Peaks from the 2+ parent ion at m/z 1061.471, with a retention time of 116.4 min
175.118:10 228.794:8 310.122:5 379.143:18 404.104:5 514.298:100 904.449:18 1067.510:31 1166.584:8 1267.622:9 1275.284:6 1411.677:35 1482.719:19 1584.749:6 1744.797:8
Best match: FAC(cam)C(cam)TAGSTVYGAFDPLER (confidence 0.99)
Modifications: carbamidomethylation on C3 and carbamidomethylation on C4
Calculated monoisotopic mass: 2120.9296 Da
Explained intensity: 87%
Cleavages seen: 9 of 18
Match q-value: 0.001
Organism: Caenorhabditis elegans
Precursor neutral mass: 2120.927 Da
Termini: one end was not made by the enzyme
Stretches of unproven order: F1-C3, C4-T5, G7-S8, G12-D15, P16-E18
Fragment annotation:
175.118 10 y1
228.794 8 none
310.122 5 none
379.143 18 b3
404.104 5 none
514.298 100 y4
904.449 18 y8
1067.510 31 y9
1166.584 8 y10
1267.622 9 y11
1275.284 6 none
1411.677 35 y13
1482.719 19 y14
1584.749 6 none
1744.797 8 none

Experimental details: Sample origin: Caenorhabditis elegans. The sample: material: whole animals, neuronal proteins labelled by TurboID; genotype: pan-neuronal pkc-1(A160E) gain of function; pan-neuronal TurboID; time: young adult; extract: streptavidin-enriched proteins, total peptides. Proteolysis was carried out with trypsin. These are HCD spectra acquired on Q Exactive HF.